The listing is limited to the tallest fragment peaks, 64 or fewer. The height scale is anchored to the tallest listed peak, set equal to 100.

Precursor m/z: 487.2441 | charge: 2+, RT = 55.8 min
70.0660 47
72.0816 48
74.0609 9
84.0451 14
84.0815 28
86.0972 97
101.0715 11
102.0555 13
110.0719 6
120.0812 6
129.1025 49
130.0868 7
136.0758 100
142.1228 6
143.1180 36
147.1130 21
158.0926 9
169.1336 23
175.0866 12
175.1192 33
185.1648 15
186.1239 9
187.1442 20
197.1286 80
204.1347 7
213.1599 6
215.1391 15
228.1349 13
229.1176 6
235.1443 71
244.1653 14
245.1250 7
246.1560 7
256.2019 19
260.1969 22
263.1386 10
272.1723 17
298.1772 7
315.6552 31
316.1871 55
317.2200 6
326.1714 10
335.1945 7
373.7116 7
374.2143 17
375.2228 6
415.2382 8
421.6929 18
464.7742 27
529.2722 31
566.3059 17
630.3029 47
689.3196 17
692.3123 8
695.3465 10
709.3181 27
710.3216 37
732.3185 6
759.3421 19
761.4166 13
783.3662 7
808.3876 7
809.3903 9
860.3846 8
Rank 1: LTEPM[Oxidation]NPR, 0.99
Mods: oxidation on M5 | Monoisotopic mass: 972.4699 Da | Error: +3.9 ppm | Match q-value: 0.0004 | Measured neutral mass: 972.474 Da | Order not shown by the fragments: L1-T2, P4-N6
Matched peaks:
70.0660 47 imm P
72.0816 48 ?
74.0609 9 imm T
84.0451 14 imm E-18
84.0815 28 ?
86.0972 97 imm L/I
101.0715 11 ?
102.0555 13 imm E
110.0719 6 ?
120.0812 6 ?
129.1025 49 ?
130.0868 7 ?
136.0758 100 ?
142.1228 6 ?
143.1180 36 ?
147.1130 21 ?
158.0926 9 y(1)-17
169.1336 23 ?
175.0866 12 ?
175.1192 33 y(1)
185.1648 15 ?
186.1239 9 ?
187.1442 20 a(2)
197.1286 80 b(2)-18
204.1347 7 ?
213.1599 6 ?
215.1391 15 b(2)
228.1349 13 ?
229.1176 6 ?
235.1443 71 ?
244.1653 14 ?
245.1250 7 ?
246.1560 7 ?
256.2019 19 ?
260.1969 22 ?
263.1386 10 ?
272.1723 17 y(2)
298.1772 7 ?
315.6552 31 y(5)^2+
316.1871 55 a(3)
317.2200 6 ?
326.1714 10 b(3)-18
335.1945 7 ?
373.7116 7 ?
374.2143 17 ?
375.2228 6 ?
415.2382 8 ?
421.6929 18 y(7)-18^2+
464.7742 27 ?
529.2722 31 ?
566.3059 17 y(5)-64
630.3029 47 y(5)
689.3196 17 ?
692.3123 8 ?
695.3465 10 y(6)-64
709.3181 27 ?
710.3216 37 ?
732.3185 6 ?
759.3421 19 y(6)
761.4166 13 ?
783.3662 7 ?
808.3876 7 ?
809.3903 9 ?
860.3846 8 ?

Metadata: Peptides were produced with trypsin as the protease. Data were collected with HCD fragmentation on Q Exactive.